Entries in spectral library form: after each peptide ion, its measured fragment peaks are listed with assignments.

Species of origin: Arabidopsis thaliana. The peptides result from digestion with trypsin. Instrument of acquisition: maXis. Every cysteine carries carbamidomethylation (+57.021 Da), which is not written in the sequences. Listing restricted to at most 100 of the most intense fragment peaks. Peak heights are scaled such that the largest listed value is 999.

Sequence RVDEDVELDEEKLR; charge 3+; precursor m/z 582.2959
215.137 48
233.163 33
237.133 38
240.134 44
307.134 35
314.170 33
327.153 46
328.687 69 y5-H2O^2+
337.696 54 y5^2+
345.216 67
349.707 41
357.677 66 b6^2+
364.124 39
371.201 88 b3
378.146 36
384.200 103
389.241 42
395.208 110 y6^2+
411.186 38
413.200 36
416.260 95
416.298 92 y3
422.185 41
432.228 35
442.236 57
451.751 154 y7^2+
458.227 34
475.254 40
483.625 39
483.958 46
493.214 44
497.272 58
499.288 45
500.242 135 b4
503.259 50
507.264 69 y8-H2O^2+
514.950 37
516.272 50 y8^2+
517.249 38
529.344 74
537.287 39
545.340 254 y4
548.283 38
556.321 33
566.306 74
570.788 79
572.799 77
573.254 63
576.294 50 parent-H2O^3+
580.231 45
580.296 45
584.288 70
585.361 250
597.262 34 b5-H2O
598.248 42 b5-NH3
615.273 999 b5
630.340 72
636.310 38
646.328 35
656.369 124 y5-H2O
674.384 433 y5
677.328 97
686.348 60 a6
705.372 49
706.370 58
708.779 40
714.342 732 b6
727.839 33
746.362 69
749.334 64
762.340 35
772.385 36 y6-NH3
784.378 38
789.412 718 y6
797.386 43
802.379 38
804.407 49
810.330 42
813.907 38
816.395 46
818.454 51
819.828 85
821.365 76
826.358 60 b7-NH3
829.393 77
832.418 78
843.385 902 b7
856.454 50
885.470 65 y7-NH3
902.495 492 y7
904.432 96
905.494 40
912.511 40
920.440 42
928.479 36 a8
932.496 33
956.468 44 b8
1013.528 87 y8-H2O
1031.541 117 y8
1071.501 125 b9
P(correct): 0.99

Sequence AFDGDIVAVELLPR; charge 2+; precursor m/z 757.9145
219.113 45 b2
231.151 20
239.144 32
241.152 20
255.145 21 y2-NH3
259.180 25
272.172 93 y2
285.149 34
286.139 36 int GDI
287.179 21
288.080 36 int DGD
320.126 52 int FDG
325.665 21
328.157 25
334.140 69 b3
339.167 40
345.172 32
348.120 22
357.175 37
362.170 25
366.692 24
367.121 27
373.173 42
385.255 155 y3
391.160 43 b4
400.165 27
401.166 52 int DGDI
402.205 49
408.183 22
413.194 27
413.242 33 int AVEL
428.684 23
435.153 74 int FDGD
441.203 32
444.205 31
447.226 30
455.219 31
457.251 24
460.187 27
466.275 33
470.166 25
472.207 55
488.179 82 b5-H2O
498.343 82 y4
503.216 85
504.243 49
506.189 302 b5
509.252 42
523.316 24
526.323 25
532.262 40
541.301 24
546.254 25
549.243 23
554.255 21
559.282 31
571.269 57
574.245 34
591.280 74 a6
601.262 54 b6-H2O
605.258 40
612.289 23
619.271 89 b6
621.285 26
627.383 262 y5
638.309 32
642.313 45
676.282 22
686.415 27
690.349 33 a7
718.338 87 b7
726.448 283 y6
731.357 61
746.414 26
751.335 35
751.402 46
760.363 23
789.377 69 b8
797.487 834 y7
799.375 22
847.382 21
851.408 25
882.411 35
889.466 23
891.460 25
896.556 999 y8
932.455 20
945.511 25
951.534 27
1009.639 196 y9
1027.544 37
1029.520 24
1084.602 26
1099.625 22
1101.583 20
1124.664 55 y10
1181.687 167 y11
1259.659 79
1296.714 122 y12
1297.714 199
P(correct): 0.99

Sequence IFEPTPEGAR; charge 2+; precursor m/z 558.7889
218.150 57
227.102 56
229.121 69
233.164 202 a2
235.119 81
240.098 57
240.134 63
243.133 63
244.106 89
246.181 59
247.107 56
254.144 97
257.119 47
258.144 43
260.195 47
261.159 166 b2
267.109 41
271.177 43
272.129 59
284.126 58 int PEG
284.157 57
288.203 48
300.156 40
303.177 100 y3
303.209 67
305.159 50
308.157 51
312.148 75
315.145 141
315.665 51 y6^2+
317.217 54
321.161 41
322.186 47
329.184 48
339.128 44
342.206 40
343.164 48
347.230 47
355.156 50
358.160 85
360.226 97
362.136 43
370.233 44
372.182 71
373.170 71
373.206 123
375.199 82
380.157 56
385.244 43
397.188 48
401.199 40
418.699 50
424.199 61
426.179 65
427.220 41
428.264 42
429.209 53
432.218 77 y4
440.261 40
441.235 44
442.218 75
468.232 80
474.267 46
496.221 47
496.244 40
502.248 45 y9^2+
502.297 44
509.230 44
512.245 105 y5-NH3
514.239 56
529.271 355 y5
539.271 59
541.328 40
542.317 48
556.298 185
561.282 70
591.298 43
600.348 167
611.318 89
614.319 48
616.345 132
630.324 60 y6
671.386 66
683.342 98
685.382 62
691.348 56
694.358 48
704.395 80
709.361 66 y7-H2O
711.390 81
715.407 140
727.373 999 y7
730.411 125
749.374 62
790.387 41
832.434 71
838.408 124 y8-H2O
856.413 187 y8
857.461 106
1003.483 83 y9
P(correct): 0.99

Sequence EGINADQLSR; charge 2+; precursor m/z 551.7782
207.112 153
223.106 75
226.155 109
228.132 158
233.131 132
235.110 105
246.091 85
252.135 149
255.147 241
262.151 83 y2
263.133 69
265.155 156
270.144 371
272.157 96 a3
282.179 427
284.177 108
299.171 103
306.147 199
308.128 75
313.167 74
321.157 168
323.171 224
325.190 121
330.166 86
333.177 95
334.145 107
337.187 172
341.180 231
342.161 70
350.109 77
351.168 225
351.199 112
353.220 222
355.164 77
355.197 202
358.208 118 y3-NH3
369.171 121
369.205 89
371.140 173
373.189 121
375.234 135 y3
377.217 122
396.184 95 b4-H2O
398.224 88
399.244 100
409.239 162
414.211 149
419.178 79
422.233 94
424.149 91
426.230 120
432.160 72
436.252 409
438.254 167
440.220 145
440.252 115
445.221 85
454.270 124
462.245 71
462.270 128
466.225 77
467.222 120 b5-H2O
470.199 75
486.266 172 y4-NH3
487.201 85
490.228 113
490.240 163
492.698 82
503.292 387 y4
513.272 175
518.243 87
519.281 84
536.314 140
554.286 170
555.318 113
555.346 124
561.274 88
575.328 102
618.320 349 y5
619.260 103
634.334 174
661.326 109
671.344 129 y6-H2O
689.360 123 y6
691.357 381
699.344 116
732.358 124
744.436 78
763.399 105
786.376 121 y7-NH3
788.412 115
789.353 175
798.375 90
801.434 81
803.402 443 y7
806.379 999
860.457 82
870.375 181
872.376 101
917.457 84
P(correct): 0.99